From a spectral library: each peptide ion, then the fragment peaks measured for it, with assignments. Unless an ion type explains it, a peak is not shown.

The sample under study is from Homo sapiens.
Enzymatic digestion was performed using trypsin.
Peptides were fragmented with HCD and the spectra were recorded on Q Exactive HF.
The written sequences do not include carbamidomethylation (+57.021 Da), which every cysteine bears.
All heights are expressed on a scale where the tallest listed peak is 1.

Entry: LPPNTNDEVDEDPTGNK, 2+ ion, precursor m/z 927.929
(129.103 0.15) (y_1-H2O)
(147.114 0.07) (y_1)
(183.151 0.34) (a_2)
(211.146 0.19) (b_2)
(318.181 0.08) (y_3)
(498.264 0.07) (y_5-H2O)
(499.256 0.08) (y_5-NH3)
(516.280 0.61) (y_5)
(631.311 0.11) (y_6)
(639.276 0.10) (PPNTND internal)
(752.346 0.06) (b_7)
(760.349 0.11) (y_7)
(822.862 0.12) (y_15^2)
(823.364 0.14) (y_15^2+i)
(862.869 0.14) (y_16-NH3^2)
(863.381 0.12) (b_8-H2O)
(871.383 1.00) (y_16^2)
(875.390 0.16) (y_8)
(881.407 0.06) (b_8)
(918.937 0.07) (p-H2O^2)
(919.426 0.12) (p-NH3^2)
(974.453 0.09) (y_9)
(1103.491 0.08) (y_10)
(1218.526 0.06) (y_11)
(1332.545 0.06) (y_12)
(1339.560 0.07) (b_12)
(1433.601 0.06) (y_13)
(1644.674 0.32) (y_15)
Match probability: 99%

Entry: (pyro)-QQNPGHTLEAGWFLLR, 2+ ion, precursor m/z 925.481
(159.093 0.07) (Imm-W)
(175.120 0.40) (y_1)
(212.106 0.12) (a_2)
(239.117 0.08) (HT internal)
(240.097 0.14) (b_2)
(269.128 0.05) (NPG internal)
(271.179 0.05) (y_2-NH3)
(288.203 0.13) (y_2)
(292.144 0.10) (PGH internal)
(354.141 0.39) (b_3)
(401.293 0.10) (y_3)
(451.194 0.09) (b_4)
(491.193 0.11) (b_5-NH3)
(508.221 0.07) (b_5)
(548.364 0.14) (y_4)
(617.283 0.48) (a_6)
(635.314 0.07) (PGHTLE internal)
(645.278 0.45) (b_6)
(662.866 0.22) (y_11-H2O^2)
(671.873 0.22) (y_11^2)
(728.324 0.10) (b_7-H2O)
(734.429 0.08) (y_5)
(739.908 0.30) (y_13-H2O^2)
(740.398 0.28) (y_13-NH3^2)
(746.326 0.27) (b_7)
(748.912 0.64) (y_13^2)
(791.459 0.31) (y_6)
(797.414 0.07) (y_14-NH3^2)
(805.927 0.07) (y_14^2)
(806.422 0.08) (y_14^2+i)
(841.395 0.11) (b_8-H2O)
(859.410 0.11) (b_8)
(862.498 0.49) (y_7)
(916.472 0.57) (p-H2O^2)
(916.968 0.83) (p-NH3^2)
(970.451 0.05) (b_9-H2O)
(988.458 0.19) (b_9)
(991.541 0.57) (y_8)
(1059.489 0.09) (b_10)
(1104.624 0.66) (y_9)
(1187.650 0.06) (y_10-H2O)
(1188.627 0.05) (y_10-NH3)
(1205.679 1.00) (y_10)
(1302.582 0.08) (b_12)
(1324.709 0.05) (y_11-H2O)
(1342.734 0.26) (y_11)
(1449.653 0.07) (b_13)
(1496.788 0.14) (y_13)
Match probability: 99%